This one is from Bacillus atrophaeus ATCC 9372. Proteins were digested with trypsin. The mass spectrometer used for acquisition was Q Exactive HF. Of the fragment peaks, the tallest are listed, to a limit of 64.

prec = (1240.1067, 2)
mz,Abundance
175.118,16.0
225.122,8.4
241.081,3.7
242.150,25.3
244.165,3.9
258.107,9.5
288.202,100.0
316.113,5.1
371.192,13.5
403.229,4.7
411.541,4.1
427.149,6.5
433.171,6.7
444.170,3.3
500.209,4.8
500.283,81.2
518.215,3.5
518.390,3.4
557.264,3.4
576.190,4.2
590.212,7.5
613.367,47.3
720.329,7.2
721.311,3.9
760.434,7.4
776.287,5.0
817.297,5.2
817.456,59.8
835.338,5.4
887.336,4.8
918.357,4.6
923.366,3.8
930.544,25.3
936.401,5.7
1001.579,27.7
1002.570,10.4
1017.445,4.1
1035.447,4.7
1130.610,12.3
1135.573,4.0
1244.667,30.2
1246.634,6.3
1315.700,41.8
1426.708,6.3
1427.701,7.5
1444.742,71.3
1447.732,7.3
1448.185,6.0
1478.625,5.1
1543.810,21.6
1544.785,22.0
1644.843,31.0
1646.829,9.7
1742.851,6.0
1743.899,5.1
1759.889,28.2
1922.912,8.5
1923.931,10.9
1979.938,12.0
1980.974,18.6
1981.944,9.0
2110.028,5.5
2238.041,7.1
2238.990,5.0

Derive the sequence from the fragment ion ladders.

Precursor record: m/z 1240.1067 | charge 2+ | neutral mass 2478.199 Da.

Reading from the C-terminal end, the y series starts at water plus a proton (19.018):
y1 175.118: +156.100 = R
y2 288.202: +113.084 = L/I
y3 403.229: +115.027 = D
y4 500.283: +97.054 = P
y5 613.367: +113.084 = L/I
y6 760.434: +147.067 = F
y7 817.456: +57.022 = G
y8 930.544: +113.088 = L/I
y9 1001.579: +71.035 = A
y10 1130.610: +129.031 = E
y11 1244.667: +114.057 = N
y12 1315.700: +71.033 = A
y13 1444.742: +129.042 = E
y14 1543.810: +99.068 = V
y15 1644.843: +101.033 = T
y16 1759.889: +115.046 = D
y 2238.041: +478.152 = an unresolved gap
What is left from the last y ion to MH+: 241.17 = perhaps K + L/I (order unknown)

With a proton (1.007) as the starting point, the b ladder from the N-terminus reads:
b2 242.150: +241.143 = perhaps L/I + Q (order unknown)
b3 371.192: +129.042 = E
b 557.264: +186.072 = perhaps W, or A + D, or E + G (order unknown)
b 720.329: +163.065 = Y
b 835.338: +115.009 = D
b 936.401: +101.063 = T
b 1478.625: +542.224 = an unresolved gap
b 1979.938: +501.313 = an unresolved gap

Sequence with mass gaps: [gap 241.143]E[gap 186.072]YDTVEANEALGFLPDLR. Mass does not tell L from I, so L stands for either.

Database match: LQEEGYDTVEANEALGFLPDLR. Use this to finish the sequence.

The gap of 241.143 is LQ, calculated 241.143.
The gap of 186.072 is EG, calculated 186.064.
Total: 2478.191 Da calculated, 2478.199 Da from the precursor.

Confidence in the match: almost certain, 99%
Annotated peaks:
ion	m/z
y1	175.118
b2-NH3	225.122
b2	242.150
int QE	258.107
y2	288.202
int EEG	316.113
b3	371.192
y3	403.229
int QEEG	444.170
y4	500.283
b5	557.264
y5	613.367
b6	720.329
y6	760.434
y7	817.456
b7	835.338
y8	930.544
b8	936.401
y9	1001.579
b9-H2O	1017.445
b9	1035.447
y10	1130.610
y11	1244.667
y12	1315.700
y13-H2O	1426.708
y13-NH3	1427.701
y13	1444.742
b13	1478.625
y14	1543.810
y15	1644.843
y16-NH3	1742.851
y16	1759.889
b18	1979.938
y20	2238.041